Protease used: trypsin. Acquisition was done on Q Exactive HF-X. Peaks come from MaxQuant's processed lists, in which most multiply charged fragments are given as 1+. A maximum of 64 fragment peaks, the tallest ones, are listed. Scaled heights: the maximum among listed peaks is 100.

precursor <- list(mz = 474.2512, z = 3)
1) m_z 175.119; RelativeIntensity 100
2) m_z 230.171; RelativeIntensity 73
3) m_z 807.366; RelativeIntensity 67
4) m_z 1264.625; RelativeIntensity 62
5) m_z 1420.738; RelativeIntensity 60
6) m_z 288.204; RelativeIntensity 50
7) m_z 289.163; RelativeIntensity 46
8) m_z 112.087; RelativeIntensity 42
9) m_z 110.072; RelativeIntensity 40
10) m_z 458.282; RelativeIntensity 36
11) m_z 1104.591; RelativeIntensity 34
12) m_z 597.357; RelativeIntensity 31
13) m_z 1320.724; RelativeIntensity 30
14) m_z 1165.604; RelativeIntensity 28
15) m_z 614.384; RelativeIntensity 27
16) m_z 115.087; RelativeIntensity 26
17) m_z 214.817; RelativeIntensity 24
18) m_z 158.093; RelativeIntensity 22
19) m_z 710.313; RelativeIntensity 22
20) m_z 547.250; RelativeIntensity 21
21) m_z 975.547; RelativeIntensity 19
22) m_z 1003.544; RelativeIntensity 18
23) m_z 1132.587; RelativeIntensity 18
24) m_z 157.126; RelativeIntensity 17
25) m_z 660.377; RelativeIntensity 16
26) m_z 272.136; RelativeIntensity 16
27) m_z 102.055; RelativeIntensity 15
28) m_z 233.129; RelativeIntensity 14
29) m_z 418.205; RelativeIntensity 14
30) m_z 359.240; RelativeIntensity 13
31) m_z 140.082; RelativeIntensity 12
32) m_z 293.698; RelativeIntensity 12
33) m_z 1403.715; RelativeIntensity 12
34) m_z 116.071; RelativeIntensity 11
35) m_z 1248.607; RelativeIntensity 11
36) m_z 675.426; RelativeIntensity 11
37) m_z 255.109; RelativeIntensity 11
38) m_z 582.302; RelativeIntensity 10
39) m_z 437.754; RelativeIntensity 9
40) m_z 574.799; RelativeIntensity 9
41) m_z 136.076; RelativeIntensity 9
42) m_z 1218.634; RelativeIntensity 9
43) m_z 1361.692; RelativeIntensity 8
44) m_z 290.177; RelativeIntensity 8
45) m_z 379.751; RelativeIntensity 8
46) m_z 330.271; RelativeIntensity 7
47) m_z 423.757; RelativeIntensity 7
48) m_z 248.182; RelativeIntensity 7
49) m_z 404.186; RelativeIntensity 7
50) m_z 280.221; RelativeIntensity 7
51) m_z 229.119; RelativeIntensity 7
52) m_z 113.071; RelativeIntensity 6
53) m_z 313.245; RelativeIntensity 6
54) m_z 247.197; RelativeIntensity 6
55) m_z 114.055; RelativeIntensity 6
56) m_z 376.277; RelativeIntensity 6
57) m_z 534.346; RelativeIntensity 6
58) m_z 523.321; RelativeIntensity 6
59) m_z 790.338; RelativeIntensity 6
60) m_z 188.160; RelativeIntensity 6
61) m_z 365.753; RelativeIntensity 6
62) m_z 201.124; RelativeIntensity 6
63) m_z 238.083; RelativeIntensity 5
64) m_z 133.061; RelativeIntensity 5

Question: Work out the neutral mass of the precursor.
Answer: 1419.732 Da; that is (m/z − 1.00728) times 3.

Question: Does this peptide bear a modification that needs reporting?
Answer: Yes. Modification entry: a TMT 6/10/11-plex tag on the N-terminus and succinylation on K1.

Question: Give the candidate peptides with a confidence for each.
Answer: [TMT6plex]-K[Succinyl]RPYEENR, 0.90

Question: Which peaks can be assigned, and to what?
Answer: 102.06: immonium E, 112.09: immonium R-NH3, 136.08: immonium Y, 158.09: y1-NH3+, 175.12: y1+, 230.17: whole tag, 272.14: y2-NH3+, 289.16: y2+, 404.19: y6++, 418.21: y3+, 437.75: b4++, 458.28: b1+, 547.25: y4+, 597.36: b2-NH3+, 614.38: b2+, 710.31: y5+, 790.34: y6-NH3+, 807.37: y6+, 975.55: a5+, 1003.54: b5+, 1104.59: a6+, 1132.59: b6+, 1420.74: precursor+

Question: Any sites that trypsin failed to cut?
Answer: None.

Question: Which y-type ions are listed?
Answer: y1, y2, y3, y4, y5 and y6.